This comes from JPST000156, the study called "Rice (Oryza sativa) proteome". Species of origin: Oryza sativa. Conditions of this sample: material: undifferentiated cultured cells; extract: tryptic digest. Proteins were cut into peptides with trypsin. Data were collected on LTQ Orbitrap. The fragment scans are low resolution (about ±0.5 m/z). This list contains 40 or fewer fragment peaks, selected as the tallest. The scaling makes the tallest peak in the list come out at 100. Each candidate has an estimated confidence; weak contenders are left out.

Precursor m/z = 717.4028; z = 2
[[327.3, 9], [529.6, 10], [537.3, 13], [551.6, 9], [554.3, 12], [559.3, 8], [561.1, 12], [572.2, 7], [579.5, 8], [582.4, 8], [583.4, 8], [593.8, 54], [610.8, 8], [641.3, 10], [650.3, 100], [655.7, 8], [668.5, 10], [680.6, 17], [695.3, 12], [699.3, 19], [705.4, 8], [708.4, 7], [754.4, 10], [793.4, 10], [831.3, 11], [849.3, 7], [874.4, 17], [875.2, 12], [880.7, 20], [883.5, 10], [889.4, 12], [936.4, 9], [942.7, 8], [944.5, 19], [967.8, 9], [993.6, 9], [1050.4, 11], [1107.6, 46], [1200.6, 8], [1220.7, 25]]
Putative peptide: NVLGGLSLEGFLSK
How sure: secure
Runners-up: none found
Error: -1.1 ppm; Explained intensity: 29%; Backbone bonds with an ion: 8 of 13; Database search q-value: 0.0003; Precursor neutral mass: 1432.791 Da
Labelled peaks:
- y11, 1107.6
- y12, 1220.7
- b6-NH3, 537.3
- b6, 554.3
- y7, 793.4
- b8, 754.4
- b9, 883.5
- b7, 641.3
- y9, 993.6
- b3, 327.3
- b12, 1200.6
- y12 2+, 610.8
- precursor-H2O 2+, 708.4